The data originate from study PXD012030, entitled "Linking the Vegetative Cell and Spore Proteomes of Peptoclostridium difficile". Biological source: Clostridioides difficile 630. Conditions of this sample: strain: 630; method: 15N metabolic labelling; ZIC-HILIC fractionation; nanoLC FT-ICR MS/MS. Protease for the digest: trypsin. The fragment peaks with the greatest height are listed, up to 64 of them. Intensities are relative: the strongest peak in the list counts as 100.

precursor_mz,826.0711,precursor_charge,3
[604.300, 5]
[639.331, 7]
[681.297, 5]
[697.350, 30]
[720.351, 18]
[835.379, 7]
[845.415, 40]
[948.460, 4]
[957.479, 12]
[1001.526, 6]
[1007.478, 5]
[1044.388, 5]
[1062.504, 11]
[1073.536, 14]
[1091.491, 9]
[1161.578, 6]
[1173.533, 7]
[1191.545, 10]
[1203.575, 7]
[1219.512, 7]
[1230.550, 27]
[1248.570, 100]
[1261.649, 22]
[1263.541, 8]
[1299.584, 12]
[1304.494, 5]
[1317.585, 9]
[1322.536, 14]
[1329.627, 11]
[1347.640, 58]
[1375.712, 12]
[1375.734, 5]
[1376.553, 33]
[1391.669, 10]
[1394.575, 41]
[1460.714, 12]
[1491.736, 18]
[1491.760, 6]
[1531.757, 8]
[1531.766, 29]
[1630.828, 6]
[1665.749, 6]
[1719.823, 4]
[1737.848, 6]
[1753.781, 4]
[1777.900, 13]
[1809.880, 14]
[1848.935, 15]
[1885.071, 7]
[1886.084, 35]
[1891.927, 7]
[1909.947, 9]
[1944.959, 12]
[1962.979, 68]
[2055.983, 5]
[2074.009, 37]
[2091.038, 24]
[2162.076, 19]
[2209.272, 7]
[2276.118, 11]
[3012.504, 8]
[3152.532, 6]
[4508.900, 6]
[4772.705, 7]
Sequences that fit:
1) EANAQNAFVAIVGENLDGHTFMK, 99%
Chemical formula: C108H166N30O35S
Mass error: +2.5 ppm
Explained intensity: 49%
Bond coverage: 16 of 22
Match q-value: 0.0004
Source protein: UDP-N-acetylmuramoyl-tripeptide--D-alanyl-D-alanine ligase (murF, Q182Y9)
Residues: 35-57
Taxon: Clostridioides difficile
Observed mass: 2475.191 Da
Order taken from the database: E1-A2, G18-K23
Marked peaks: b7-H2O at 681.30; y6 at 720.35; y7 at 835.38; y8 at 948.46; y9 at 1062.50; y10-H2O at 1173.53; y10 at 1191.55; y11-H2O at 1230.55; y11 at 1248.57; y12-H2O at 1329.63; y12 at 1347.64; y13 at 1460.71; y14 at 1531.76; y15 at 1630.83; y16 at 1777.90; y17 at 1848.94; y18-H2O at 1944.96; y18 at 1962.98; y19-NH3 at 2074.01; y19 at 2091.04; y20 at 2162.08; y21 at 2276.12